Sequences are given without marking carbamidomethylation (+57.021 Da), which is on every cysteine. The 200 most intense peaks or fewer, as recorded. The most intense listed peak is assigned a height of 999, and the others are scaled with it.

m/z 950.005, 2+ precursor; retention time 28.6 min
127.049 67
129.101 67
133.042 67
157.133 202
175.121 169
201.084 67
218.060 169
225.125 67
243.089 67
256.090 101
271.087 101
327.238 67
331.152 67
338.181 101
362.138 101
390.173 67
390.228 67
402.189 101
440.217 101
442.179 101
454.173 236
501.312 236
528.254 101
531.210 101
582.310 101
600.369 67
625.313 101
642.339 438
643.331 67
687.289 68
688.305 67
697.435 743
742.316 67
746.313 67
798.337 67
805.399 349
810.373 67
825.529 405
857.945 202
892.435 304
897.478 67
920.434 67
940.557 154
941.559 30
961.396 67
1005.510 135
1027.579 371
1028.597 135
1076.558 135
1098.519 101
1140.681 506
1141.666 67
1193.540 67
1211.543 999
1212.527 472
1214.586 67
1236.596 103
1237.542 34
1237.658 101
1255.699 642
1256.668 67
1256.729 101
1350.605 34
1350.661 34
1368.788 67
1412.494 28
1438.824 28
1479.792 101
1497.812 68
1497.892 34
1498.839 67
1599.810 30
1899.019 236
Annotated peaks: y1 +R = 175.121 | y5 = 501.312 | y7 +PV = 697.435 | y8 +K = 825.529 | y9 +D = 940.557 | y10 +S = 1027.579 | y11 +L = 1140.681 | y12 +D = 1255.699 | y13 +L = 1368.788 | y14 +E = 1497.812 | y16^2+ +GC = 857.945 | b4 = 402.189 | y14-H2O = 1479.792 | a2 = 157.133 | immonium C(cam) = 133.042 | y9 13C = 941.559
Candidates:
#1 AIGCELDLSDKPVGLGVR - 99%
Modified residues: only the fixed ones; Monoisotopic mass: 1897.9931 Da; Matched intensity: 37%; Bond coverage: 11 of 17; Precursor neutral mass: 1897.995 Da

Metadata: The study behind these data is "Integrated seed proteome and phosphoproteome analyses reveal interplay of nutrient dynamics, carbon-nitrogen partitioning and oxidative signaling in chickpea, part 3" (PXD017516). The biological material was derived from Cicer arietinum. Phosphoproteome study of chickpea seeds across three sequential developmental phases (nutrient synthesis, accumulation and utilization), spanning the photoheterotrophic developing seed to mature and germinating seeds. TiO2-enriched phosphopeptides from each phase were analysed in triplicate. Experimental condition: material: seed; extract: TiO2 phosphopeptide enrichment. Enzyme: trypsin. Mass spectrometer: TripleTOF 6600.